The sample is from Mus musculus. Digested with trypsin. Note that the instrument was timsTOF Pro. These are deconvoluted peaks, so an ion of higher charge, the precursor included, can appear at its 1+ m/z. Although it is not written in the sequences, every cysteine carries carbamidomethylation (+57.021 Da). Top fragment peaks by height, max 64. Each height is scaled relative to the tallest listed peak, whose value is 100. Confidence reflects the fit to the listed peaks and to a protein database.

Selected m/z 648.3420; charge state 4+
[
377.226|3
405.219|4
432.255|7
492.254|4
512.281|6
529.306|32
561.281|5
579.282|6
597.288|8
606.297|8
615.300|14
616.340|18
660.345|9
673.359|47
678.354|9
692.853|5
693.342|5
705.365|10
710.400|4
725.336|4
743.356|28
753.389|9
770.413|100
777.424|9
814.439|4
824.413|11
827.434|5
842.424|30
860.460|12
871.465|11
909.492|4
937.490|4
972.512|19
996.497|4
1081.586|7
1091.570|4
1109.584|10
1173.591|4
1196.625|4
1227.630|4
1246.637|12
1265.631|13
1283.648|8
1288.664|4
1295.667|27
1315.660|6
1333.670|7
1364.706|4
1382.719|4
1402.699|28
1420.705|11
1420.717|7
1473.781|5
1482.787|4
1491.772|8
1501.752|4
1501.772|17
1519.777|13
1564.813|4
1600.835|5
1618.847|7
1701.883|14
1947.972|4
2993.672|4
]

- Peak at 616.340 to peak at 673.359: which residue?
  Spacing 57.019 -> glycine (G), residue mass 57.021.

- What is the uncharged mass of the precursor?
  2589.339 Da. Working: subtract the proton mass 1.00728 from the m/z, then multiply by 4.

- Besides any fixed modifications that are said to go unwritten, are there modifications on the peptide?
  No.

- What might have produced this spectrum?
  HPVGSHQVPGLHSSVVTTPGSPSLGR, probability 0.99

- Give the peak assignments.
  y4+	432.26
y5+	529.31
y6+	616.34
y7+	673.36
y8+	770.41
y9+	871.47
y10+	972.51
b6+	615.30
b7+	743.36
b8+	842.42
b10+	996.50
b11+	1109.58
b12+	1246.64
b13+	1333.67
b14+	1420.71
b15+	1519.78
b16+	1618.85
b17++	860.46
y5-NH3+	512.28
y8-NH3+	753.39
b6-H2O+	597.29
b7-H2O+	725.34
b8-H2O+	824.41
b11-H2O+	1091.57
b13-H2O+	1315.66
b14-H2O+	1402.70
b15-H2O+	1501.77
b16-H2O+	1600.84
b17-H2O+	1701.88
a11+	1081.59
a15+	1491.77
precursor++	1295.67
internal-PGLHS	492.25
internal-PVGSHQ	606.30